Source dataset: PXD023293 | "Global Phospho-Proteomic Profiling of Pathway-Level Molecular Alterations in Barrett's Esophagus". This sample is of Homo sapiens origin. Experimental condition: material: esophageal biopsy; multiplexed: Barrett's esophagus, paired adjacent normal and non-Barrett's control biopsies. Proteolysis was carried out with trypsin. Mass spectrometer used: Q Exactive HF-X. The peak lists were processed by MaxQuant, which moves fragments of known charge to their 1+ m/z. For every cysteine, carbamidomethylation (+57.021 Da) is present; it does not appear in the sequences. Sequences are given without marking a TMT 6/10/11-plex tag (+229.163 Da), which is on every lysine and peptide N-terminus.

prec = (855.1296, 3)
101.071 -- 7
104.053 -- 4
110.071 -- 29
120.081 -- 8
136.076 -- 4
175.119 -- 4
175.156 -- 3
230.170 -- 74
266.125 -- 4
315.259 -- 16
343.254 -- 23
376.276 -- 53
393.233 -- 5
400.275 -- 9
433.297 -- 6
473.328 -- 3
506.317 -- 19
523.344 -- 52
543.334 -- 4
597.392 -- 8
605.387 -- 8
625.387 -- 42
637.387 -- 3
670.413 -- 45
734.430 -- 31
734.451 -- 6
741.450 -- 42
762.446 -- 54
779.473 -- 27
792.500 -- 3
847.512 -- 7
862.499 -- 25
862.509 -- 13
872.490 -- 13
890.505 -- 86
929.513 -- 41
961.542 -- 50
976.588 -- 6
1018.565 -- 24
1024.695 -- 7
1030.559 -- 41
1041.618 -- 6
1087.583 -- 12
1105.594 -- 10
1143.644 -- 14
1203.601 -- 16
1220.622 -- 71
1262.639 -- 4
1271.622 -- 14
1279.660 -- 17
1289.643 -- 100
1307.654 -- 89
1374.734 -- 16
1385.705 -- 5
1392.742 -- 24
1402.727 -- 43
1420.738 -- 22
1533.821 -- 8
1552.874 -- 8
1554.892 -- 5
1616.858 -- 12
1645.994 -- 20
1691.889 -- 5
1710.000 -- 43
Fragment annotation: immonium Q = 101.071, immonium M = 104.053, immonium H = 110.071, immonium F = 120.081, intact tag = 230.170, internal QH = 266.125, a1 = 315.259, b1 = 343.254, y1 = 376.276, b2 = 400.275, y2-NH3 = 506.317, y2 = 523.344, a4 = 597.392, b4 = 625.387, y3 = 670.413, a5 = 734.451, y4 = 741.450, b5 = 762.446, a6 = 862.509, y5 = 872.490, b6 = 890.505, y6 = 929.513, b7 = 961.542, b8 = 1018.565, y7 = 1030.559, b9-H2O = 1087.583, b9 = 1105.594, y8 = 1143.644, b10-NH3 = 1203.601, b10 = 1220.622, a11 = 1279.660, b11-H2O = 1289.643, b11 = 1307.654, a12 = 1392.742, b12-H2O = 1402.727, b12 = 1420.738, b13 = 1533.821, b14-H2O = 1616.858, b15 = 1691.889
ID: IGPQHQAGSDSLLTGMAFFK, probability 99%
Formula: C110[13C]8H185N27[15N]2O32S | Calculated mass: 2562.3670 Da | Precursor mass error: -0.0 ppm | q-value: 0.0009 | Protein match: CCR4-NOT transcription complex subunit 7 (CNOT7, Q9UIV1) | Protein positions: 221-240 | Taxon: Homo sapiens | Neutral mass: 2562.367 Da | Order taken from the database: P3-Q4